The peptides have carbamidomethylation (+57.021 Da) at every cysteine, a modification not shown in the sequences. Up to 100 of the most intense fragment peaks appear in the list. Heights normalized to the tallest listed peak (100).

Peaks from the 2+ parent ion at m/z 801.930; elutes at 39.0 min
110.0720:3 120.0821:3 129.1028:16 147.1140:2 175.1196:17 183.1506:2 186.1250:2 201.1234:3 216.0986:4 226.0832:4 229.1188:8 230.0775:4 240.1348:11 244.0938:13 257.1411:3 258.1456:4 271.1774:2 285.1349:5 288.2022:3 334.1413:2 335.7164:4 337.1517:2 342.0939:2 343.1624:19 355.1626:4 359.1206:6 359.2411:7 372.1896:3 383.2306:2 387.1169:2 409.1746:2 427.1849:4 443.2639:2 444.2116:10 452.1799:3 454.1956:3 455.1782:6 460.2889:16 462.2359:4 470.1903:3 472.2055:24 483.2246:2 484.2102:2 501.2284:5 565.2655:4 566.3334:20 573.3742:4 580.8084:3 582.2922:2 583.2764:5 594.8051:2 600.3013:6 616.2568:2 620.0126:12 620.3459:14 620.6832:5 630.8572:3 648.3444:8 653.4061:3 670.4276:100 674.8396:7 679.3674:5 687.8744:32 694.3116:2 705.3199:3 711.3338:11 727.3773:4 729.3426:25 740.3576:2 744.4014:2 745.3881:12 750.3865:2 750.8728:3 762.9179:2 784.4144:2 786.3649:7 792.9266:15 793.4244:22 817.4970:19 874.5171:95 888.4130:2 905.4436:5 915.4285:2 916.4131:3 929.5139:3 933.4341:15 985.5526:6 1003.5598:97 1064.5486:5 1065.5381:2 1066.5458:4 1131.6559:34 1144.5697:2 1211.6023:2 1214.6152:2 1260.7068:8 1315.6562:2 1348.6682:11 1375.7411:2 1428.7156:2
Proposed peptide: LDNEKEGFPITAIR
Reliability: 99%
Modifications: none
Chemical formula: C71H115N19O23
Calculated mass: 1601.8413 Da
Explained intensity: 80%
Observed mass: 1601.845 Da
Assignments: y6 670.4276; y9 1003.5598; y8 874.5171; y10 1131.6559; y12++ 687.8744; b6 729.3426; b4 472.2055; precursor-NH3++ 793.4244; y10++ 566.3334; y7 817.4970; b3 343.1624; y1 175.1196; y4 460.2889; precursor-H2O++ 792.9266; b8 933.4341; int(NE) 244.0938; y13++ 745.3881; int(EK-H2O) 240.1348; b6-H2O 711.3338; a4 444.2116; b2 229.1188; y11 1260.7068; b7 786.3649; y3 359.2411; int(DNE) 359.1206; b5 600.3013; y9-H2O 985.5526; b4-NH3 455.1782; b5-NH3 583.2764; int(NEKE) 501.2284; a8 905.4436; y12-NH3++ 679.3674; y5 573.3742; int(EK) 258.1456; int(DN) 230.0775; int(KEGF) 462.2359; int(NE-H2O) 226.0832; int(NE-CO) 216.0986; y11++ 630.8572; a2 201.1234; y6-NH3 653.4061; int(NEK) 372.1896; y2 288.2022; b8-NH3 916.4131; b4-H2O 454.1956; F immonium 120.0821; y2-NH3 271.1774; b8-H2O 915.4285; y4-NH3 443.2639; int(PITA) 383.2306; b12 1315.6562; b5-H2O 582.2922; int(EGF) 334.1413

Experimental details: Sample organism: Homo sapiens. For digestion, trypsin was used. Tandem mass spectra were obtained by HCD.